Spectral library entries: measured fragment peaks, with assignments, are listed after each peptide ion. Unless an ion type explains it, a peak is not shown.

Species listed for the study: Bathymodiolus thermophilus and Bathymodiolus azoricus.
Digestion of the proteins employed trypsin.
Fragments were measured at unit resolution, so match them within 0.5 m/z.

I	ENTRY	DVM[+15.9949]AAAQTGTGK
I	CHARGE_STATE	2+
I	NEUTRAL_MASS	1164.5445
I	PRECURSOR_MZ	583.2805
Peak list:
362.33; 0.262 = y4 or b3
433.21; 0.173 = b4
463.36; 0.315 = y5
476.24; 0.431 = y10++ or a5
504.26; 0.223 = b5
574.45; 1.000 = prec-H2O++
591.51; 0.189 = y6
592.36; 0.085 = y6 isotope
662.43; 0.254 = y7
685.41; 0.123 = b7-H2O
733.53; 0.354 = y8
734.47; 0.112 = y8 isotope
804.54; 0.331 = y9
951.57; 0.173 = y10
$$$$
Probability correct: 0.99

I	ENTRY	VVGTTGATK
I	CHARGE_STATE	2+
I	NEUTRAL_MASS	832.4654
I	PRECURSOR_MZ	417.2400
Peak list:
171.16; 0.202 = a2
199.13; 0.259 = b2
408.46; 0.361 = prec-H2O++
477.35; 0.028 = y5
617.36; 0.022 = y7-H2O
635.42; 1.000 = y7
636.39; 0.227 = y7 isotope
734.56; 0.028 = y8
735.47; 0.012 = y8 isotope
$$$$
Probability correct: 0.99

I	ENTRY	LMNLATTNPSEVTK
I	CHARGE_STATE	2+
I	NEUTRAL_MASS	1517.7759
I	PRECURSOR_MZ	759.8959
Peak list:
359.20; 0.090 = b3
444.39; 0.071 = a4
472.32; 0.113 = b4
476.34; 0.055 = y4
515.32; 0.056 = a5
526.27; 0.150 = b5-NH3
543.37; 0.181 = b5
627.34; 0.059 = b6-NH3
638.01; 0.130 = y12++
644.34; 0.082 = b6
660.30; 0.420 = y6
661.43; 0.100 = y6 isotope
745.46; 0.078 = b7
751.06; 1.000 = prec-H2O++
774.41; 0.260 = y7
775.45; 0.128 = y7 isotope
842.49; 0.068 = b8-NH3
859.52; 0.096 = b8
875.49; 0.315 = y8
876.42; 0.156 = y8 isotope
976.47; 0.640 = y9
977.50; 0.265 = y9 isotope
1047.53; 0.282 = y10
1271.70; 0.051 = b12
$$$$
Probability correct: 0.99

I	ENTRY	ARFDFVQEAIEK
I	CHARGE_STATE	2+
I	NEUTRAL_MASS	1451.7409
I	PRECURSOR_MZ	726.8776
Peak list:
258.19; 0.244 = y2-H2O
276.29; 0.154 = y2
389.42; 0.070 = y3
460.34; 0.379 = y4
473.27; 0.064 = b4-NH3
490.26; 0.540 = b4
491.35; 0.057 = b4 isotope
497.42; 0.311 = b8++
571.41; 0.062 = y5-H2O
589.36; 0.223 = y5
637.34; 0.104 = b5
699.43; 0.052 = y6-H2O
700.38; 0.072 = y6-NH3
717.69; 0.379 = prec-H2O++
736.39; 0.275 = b6
737.45; 0.095 = b6 isotope
816.47; 0.045 = y7
864.51; 0.253 = b7
865.51; 0.114 = b7 isotope
963.54; 0.499 = y8
964.62; 0.143 = y8 isotope
993.47; 0.560 = b8
994.54; 0.298 = b8 isotope
1064.49; 0.769 = b9
1065.48; 0.430 = b9 isotope
1078.60; 0.079 = y9
1177.58; 1.000 = b10
1178.58; 0.583 = b10 isotope
1225.76; 0.121 = y10
1226.73; 0.056 = y10 isotope
1306.71; 0.612 = b11
1307.69; 0.410 = b11 isotope
$$$$
Probability correct: 0.99

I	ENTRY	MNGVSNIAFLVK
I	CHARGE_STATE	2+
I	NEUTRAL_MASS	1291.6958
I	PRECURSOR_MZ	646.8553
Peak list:
246.23; 0.100 = y2 or b2
285.29; 0.027 = b3-H2O
303.32; 0.055 = b3
359.43; 0.068 = y3
360.52; 0.018 = y3 isotope
374.27; 0.062 = a4
384.27; 0.066 = b4-H2O
402.38; 0.084 = b4
471.25; 0.019 = b5-H2O
506.37; 0.128 = y4
507.40; 0.032 = y4 isotope
577.41; 0.202 = y5
578.45; 0.037 = y5 isotope
581.63; 0.092 = y11++
586.42; 0.028 = b6-NH3
638.12; 1.000 = prec-H2O++
690.65; 0.036 = y6
699.40; 0.038 = b7-NH3
716.54; 0.031 = b7
770.49; 0.037 = b8-NH3
787.37; 0.028 = b8
804.58; 0.087 = y7
805.73; 0.044 = y7 isotope
891.60; 0.672 = y8
892.61; 0.294 = y8 isotope
917.52; 0.043 = b9-NH3
934.52; 0.030 = b9
990.78; 0.038 = y9
991.67; 0.022 = y9 isotope
1047.62; 0.271 = b10 or y10
1128.72; 0.035 = b11-H2O
1129.67; 0.059 = b11-NH3
1130.62; 0.023 = b11-NH3 isotope
1146.76; 0.075 = b11
1147.67; 0.033 = b11 isotope
1161.80; 0.025 = y11
1162.85; 0.021 = y11 isotope
$$$$
Probability correct: 0.99